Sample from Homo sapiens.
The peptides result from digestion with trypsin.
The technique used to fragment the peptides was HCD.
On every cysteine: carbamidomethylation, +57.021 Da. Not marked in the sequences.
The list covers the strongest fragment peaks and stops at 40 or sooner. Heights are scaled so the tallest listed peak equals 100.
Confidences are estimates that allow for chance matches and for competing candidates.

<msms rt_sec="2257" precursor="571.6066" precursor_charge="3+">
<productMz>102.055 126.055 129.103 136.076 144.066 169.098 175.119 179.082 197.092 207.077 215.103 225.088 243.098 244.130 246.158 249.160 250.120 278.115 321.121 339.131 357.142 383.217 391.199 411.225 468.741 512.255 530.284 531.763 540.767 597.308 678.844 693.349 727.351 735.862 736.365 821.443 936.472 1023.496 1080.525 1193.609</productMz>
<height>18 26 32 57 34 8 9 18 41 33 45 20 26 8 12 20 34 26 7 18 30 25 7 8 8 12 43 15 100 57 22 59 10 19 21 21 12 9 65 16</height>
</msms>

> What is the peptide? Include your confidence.
(+42.01)-EANYIGSDKYFHAR - 99%

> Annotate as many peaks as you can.
y1 at 175.119, y2 at 246.158, y3 at 383.217, y4 at 530.284, y5 at 693.349, y6 at 821.443, y6++ at 411.225, y7 at 936.472, y7++ at 468.741, y8 at 1023.496, y8++ at 512.255, y9 at 1080.525, y9++ at 540.767, y10 at 1193.609, y10++ at 597.308, y11++ at 678.844, y12++ at 735.862, b2 at 243.098, b3 at 357.142, y9-H2O++ at 531.763, y12-NH3++ at 727.351, b2-H2O at 225.088, b3-H2O at 339.131, a1 at 144.066, a2 at 215.103, DK internal at 244.130, NY-CO internal at 250.120, NY internal at 278.115, NYI internal at 391.199, imm(E) at 102.055, imm(Y) at 136.076, y12++ M+1 at 736.365